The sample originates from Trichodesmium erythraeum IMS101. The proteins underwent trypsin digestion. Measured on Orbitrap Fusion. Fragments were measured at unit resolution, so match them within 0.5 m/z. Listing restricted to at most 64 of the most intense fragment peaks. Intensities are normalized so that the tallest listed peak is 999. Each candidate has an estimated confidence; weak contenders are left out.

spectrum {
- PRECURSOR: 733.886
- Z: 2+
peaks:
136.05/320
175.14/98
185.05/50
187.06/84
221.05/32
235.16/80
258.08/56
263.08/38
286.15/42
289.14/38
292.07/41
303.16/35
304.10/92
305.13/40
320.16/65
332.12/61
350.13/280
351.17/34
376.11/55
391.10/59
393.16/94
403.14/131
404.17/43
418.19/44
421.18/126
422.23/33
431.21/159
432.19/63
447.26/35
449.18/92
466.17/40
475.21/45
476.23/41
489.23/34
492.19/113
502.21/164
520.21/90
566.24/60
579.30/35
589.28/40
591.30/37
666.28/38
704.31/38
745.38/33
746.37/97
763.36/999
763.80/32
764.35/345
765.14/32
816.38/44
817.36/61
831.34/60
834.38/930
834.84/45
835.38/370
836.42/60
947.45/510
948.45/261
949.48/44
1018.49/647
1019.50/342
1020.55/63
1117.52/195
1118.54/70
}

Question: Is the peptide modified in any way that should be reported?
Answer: No, none to report.

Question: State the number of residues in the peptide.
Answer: It contains 13 residues.

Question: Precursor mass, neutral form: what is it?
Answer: 1465.757 Da, the result of (m/z minus 1.00728) times 2.

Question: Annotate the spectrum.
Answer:
y1 +R	175.14
y2 +Q	303.16
y3 +Y	466.17
y4 +I	579.30
y5 +S	666.28
y6 +P	763.36
y7 +A	834.38
y8 +I	947.45
y9 +A	1018.49
y10 +V	1117.52
b2 +EG	187.06
b3 +Y	350.13
b4 +V	449.18
b5 +A	520.21
b7 +IA	704.31
y2-NH3	286.15
y6-H2O	745.38
y6-NH3	746.37
y7-H2O	816.38
y7-NH3	817.36
b3-H2O	332.12
b4-H2O	431.21
b5-H2O	502.21
a4	421.18
a5	492.19
imm. Y	136.05
b3 isotope	351.17
y8 isotope	948.45
y9 isotope	1019.50
y10 isotope	1118.54

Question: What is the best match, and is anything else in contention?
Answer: EGYVAIAPSIYQR (99%)

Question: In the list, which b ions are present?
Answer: b2, b3, b4, b5 and b7.

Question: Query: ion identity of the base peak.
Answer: The ion y6 gives the peak at m/z 763.36; it corresponds to the last 6 residues (PSIYQR), charge 1+.